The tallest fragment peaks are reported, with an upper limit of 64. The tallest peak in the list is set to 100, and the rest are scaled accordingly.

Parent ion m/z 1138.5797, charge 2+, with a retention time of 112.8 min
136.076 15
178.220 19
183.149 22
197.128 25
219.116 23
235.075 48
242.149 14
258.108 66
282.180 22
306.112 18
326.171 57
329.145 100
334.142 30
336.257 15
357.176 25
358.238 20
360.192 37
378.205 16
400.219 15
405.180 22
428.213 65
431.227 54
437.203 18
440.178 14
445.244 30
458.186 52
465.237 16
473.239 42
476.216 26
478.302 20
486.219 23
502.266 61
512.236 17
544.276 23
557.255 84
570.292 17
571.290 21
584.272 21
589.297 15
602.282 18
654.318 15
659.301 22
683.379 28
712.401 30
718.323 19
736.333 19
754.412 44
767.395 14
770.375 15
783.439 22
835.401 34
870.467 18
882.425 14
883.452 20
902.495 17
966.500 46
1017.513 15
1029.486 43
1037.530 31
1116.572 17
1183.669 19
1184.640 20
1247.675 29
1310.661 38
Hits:
1. ADAAVEPIDFPIAPVYAASM[+15.9949]VL, 99%
Elemental formula: C105H162N22O32S | Calculated monoisotopic mass: 2275.1446 Da | Mass error: +0.1 ppm | Cleavages seen: 12 of 21 | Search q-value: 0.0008 | Source protein: Acetyl-CoA acetyltransferase, mitochondrial (ACAT1, P24752) | Protein positions: 316-337 | Organism: Homo sapiens | Measured neutral mass: 2275.145 Da | Residues whose order the peaks leave open: A1-A3, P7-I8, P11-I12, P14-V15, Y16-A18, M20-L22
Assignments: 136.076 imm Y | 242.149 internal-AAV | 258.108 b(3) | 282.180 internal-PIA | 306.112 internal-ASM[+15.9949] | 326.171 internal-VEP | 329.145 b(4) | 334.142 internal-SM[+15.9949]V | 357.176 internal-DAAV | 360.192 y(3)-H2O | 378.205 y(3) | 400.219 a(5) | 405.180 internal-ASM[+15.9949]V | 428.213 b(5) | 431.227 internal-APVY | 465.237 y(4) | 473.239 internal-PIDF | 478.302 internal-PIAPV | 502.266 internal-PVYAA | 557.255 b(6) | 570.292 internal-PIDFP | 589.297 y(6)-H2O | 683.379 internal-PIDFPI | 767.395 b(8) | 770.375 y(7) | 882.425 b(9) | 902.495 y(9)-CH4SO | 966.500 y(9) | 1029.486 b(10) | 1037.530 y(10) | 1183.669 y(12)-CH4SO | 1247.675 y(12) | 1310.661 b(13)

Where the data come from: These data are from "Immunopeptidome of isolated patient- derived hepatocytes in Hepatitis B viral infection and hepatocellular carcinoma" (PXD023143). Sample organism: Homo sapiens. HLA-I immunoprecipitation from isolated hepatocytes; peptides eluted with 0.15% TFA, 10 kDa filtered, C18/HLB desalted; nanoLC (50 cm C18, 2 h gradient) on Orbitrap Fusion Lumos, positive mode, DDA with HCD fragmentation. Experimental condition: extract: HLA-I bound peptides (immunoprecipitation). Undigested sample; no protease applied. Which instrument and fragmentation? Orbitrap Fusion Lumos and HCD.